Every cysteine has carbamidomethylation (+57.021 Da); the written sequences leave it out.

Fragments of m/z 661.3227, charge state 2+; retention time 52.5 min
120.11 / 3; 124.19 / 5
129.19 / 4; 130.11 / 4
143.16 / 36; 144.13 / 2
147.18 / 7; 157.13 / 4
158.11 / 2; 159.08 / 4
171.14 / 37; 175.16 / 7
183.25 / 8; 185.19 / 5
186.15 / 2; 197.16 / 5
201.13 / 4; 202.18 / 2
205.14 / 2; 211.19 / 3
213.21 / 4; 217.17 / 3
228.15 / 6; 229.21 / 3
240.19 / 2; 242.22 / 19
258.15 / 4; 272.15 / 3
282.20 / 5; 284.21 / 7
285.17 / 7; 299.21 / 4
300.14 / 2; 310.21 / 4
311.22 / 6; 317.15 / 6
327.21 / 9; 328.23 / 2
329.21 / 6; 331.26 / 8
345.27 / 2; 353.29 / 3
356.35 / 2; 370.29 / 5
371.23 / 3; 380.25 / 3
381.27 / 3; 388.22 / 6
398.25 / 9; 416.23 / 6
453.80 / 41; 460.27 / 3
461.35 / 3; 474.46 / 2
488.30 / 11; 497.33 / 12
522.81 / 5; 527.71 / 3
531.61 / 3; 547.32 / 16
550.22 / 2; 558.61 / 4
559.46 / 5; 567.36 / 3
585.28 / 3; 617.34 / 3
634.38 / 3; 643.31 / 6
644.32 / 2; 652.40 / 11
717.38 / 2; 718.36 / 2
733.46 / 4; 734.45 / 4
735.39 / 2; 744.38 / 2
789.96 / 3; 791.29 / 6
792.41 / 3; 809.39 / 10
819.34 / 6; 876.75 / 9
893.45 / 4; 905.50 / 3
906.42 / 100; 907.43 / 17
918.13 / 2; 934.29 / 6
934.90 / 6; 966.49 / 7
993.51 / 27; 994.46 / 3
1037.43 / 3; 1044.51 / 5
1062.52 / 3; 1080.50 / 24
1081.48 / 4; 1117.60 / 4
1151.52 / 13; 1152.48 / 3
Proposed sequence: GLASSPFDSEGVR
Reliability: very strong, 99%
Competing matches: n/a
Mods: none
Elemental formula: C56H88N16O21
Mass error: -0.1 ppm
Explained intensity: 61%
Measured neutral mass: 1320.631 Da
Order not fixed by the main ion series: G1-L2, F7-D8, G11-V12
Annotated peaks:
120.11  imm F
143.16  a2
157.13  y1-18
171.14  b2
175.16  y1
242.22  b3
311.22  b4-18
329.21  b4
331.26  y3
388.22  a5
398.25  b5-18
416.23  b5
453.80  y8^2
460.27  y4
488.30  y9-18^2
497.33  y9^2
547.32  y5
652.40  prec-18^2
809.39  y7
906.42  y8
907.43  y8 iso1
993.51  y9
994.46  y9 iso1
1062.52  y10-18
1080.50  y10
1081.48  y10 iso1
1151.52  y11
1152.48  y11 iso1

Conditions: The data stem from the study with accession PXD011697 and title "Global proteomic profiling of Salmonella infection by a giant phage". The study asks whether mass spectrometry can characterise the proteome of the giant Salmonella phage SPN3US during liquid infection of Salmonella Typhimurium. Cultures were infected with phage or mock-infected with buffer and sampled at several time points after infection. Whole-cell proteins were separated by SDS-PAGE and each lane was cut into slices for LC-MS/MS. The sample: organism: Salmonella enterica serovar Typhimurium; material: cells; medium: M9CA medium with glucose. Digestion: trypsin. The mass spectrometer was Orbitrap Fusion Lumos. Expect fragment mass errors of up to 0.5 m/z.